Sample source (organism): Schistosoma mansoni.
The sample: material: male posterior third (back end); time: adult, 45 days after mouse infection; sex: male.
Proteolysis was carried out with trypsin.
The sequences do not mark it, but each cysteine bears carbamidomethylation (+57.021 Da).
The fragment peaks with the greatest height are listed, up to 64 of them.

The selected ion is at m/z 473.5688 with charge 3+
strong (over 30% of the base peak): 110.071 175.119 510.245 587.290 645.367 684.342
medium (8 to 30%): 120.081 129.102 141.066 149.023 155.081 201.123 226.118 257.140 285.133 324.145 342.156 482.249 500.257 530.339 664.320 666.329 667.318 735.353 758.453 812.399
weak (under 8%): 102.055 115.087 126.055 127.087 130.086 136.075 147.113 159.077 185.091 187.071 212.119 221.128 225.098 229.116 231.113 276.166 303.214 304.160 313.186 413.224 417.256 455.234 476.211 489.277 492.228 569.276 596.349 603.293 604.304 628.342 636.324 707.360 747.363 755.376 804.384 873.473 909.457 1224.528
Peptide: HFGPAPGAPSSHTR
Confidence: 99%
Next best: -
Chemical formula: C62H91N21O18
Calculated mass: 1417.6851 Da
Mass error: -0.4 ppm
Explained intensity: 68%
Bond coverage: 11 of 13
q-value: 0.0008
Measured neutral mass: 1417.685 Da
Order not shown by the fragments: H1-F2, P4-A5
What each peak is: [(110.071, "immonium H"), (120.081, "immonium F"), (127.087, "int. GP-CO"), (155.081, "int. GP"), (175.119, "y1"), (185.091, "int. PS"), (225.098, "int. SH"), (226.118, "int. GPA"), (257.140, "a2"), (276.166, "y2"), (285.133, "b2"), (324.145, "b3-H2O"), (342.156, "b3"), (413.224, "y3"), (455.234, "y9++"), (482.249, "y4-H2O"), (500.257, "y4"), (510.245, "b5"), (569.276, "y5-H2O"), (587.290, "y5"), (636.324, "a7"), (664.320, "b7"), (666.329, "y6-H2O"), (667.318, "y6-NH3"), (684.342, "y6"), (707.360, "a8"), (735.353, "b8"), (755.376, "y7"), (812.399, "y8"), (909.457, "y9")]